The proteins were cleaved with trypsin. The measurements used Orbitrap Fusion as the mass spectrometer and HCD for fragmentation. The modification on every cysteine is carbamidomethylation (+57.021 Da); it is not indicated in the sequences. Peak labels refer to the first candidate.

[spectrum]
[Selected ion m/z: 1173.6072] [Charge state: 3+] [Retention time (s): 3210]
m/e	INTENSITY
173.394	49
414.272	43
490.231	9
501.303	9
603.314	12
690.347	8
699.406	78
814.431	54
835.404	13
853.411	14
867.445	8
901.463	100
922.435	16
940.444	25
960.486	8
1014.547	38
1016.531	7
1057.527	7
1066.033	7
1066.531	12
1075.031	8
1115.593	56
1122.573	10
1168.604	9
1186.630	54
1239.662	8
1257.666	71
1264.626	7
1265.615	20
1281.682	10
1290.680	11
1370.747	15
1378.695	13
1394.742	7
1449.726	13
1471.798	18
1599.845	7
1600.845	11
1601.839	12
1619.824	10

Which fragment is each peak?
901.463 is y9 | 699.406 is y7 | 1257.666 is y13 | 1115.593 is y11 | 1186.630 is y12 | 814.431 is y8 | 414.272 is y4 | 1014.547 is y10 | 940.444 is b9 | 1265.615 is b12 | 1471.798 is y15 | 922.435 is b9-H2O | 1370.747 is y14 | 853.411 is b8 | 1449.726 is b14 | 1378.695 is b13 | 835.404 is b8-H2O | 1601.839 is b16-H2O | 603.314 is b6 | 1600.845 is y16 isotope | 1281.682 is y25-NH3²⁺ | 1619.824 is b16 | 501.303 is y5 | 1239.662 is y13-H2O | 690.347 is b7 | 1599.845 is y16

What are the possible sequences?
FVIDGASYSPQ(deam)VLAGLNWQTIAATLSDPTSPVAK (0.95)

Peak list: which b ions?
b6, b7, b8, b9, b12, b13, b14 and b16.

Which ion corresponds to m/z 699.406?
m/z: 699.406 | Ion: y7 | Description: the last 7 residues (PTSPVAK), charge 1+

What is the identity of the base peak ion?
The ion observed at m/z 901.463 is y9. It represents the last 9 residues (SDPTSPVAK), charge 1+.

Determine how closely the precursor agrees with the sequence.
Calculated m/z 1173.6066 implies an error of +0.5 ppm.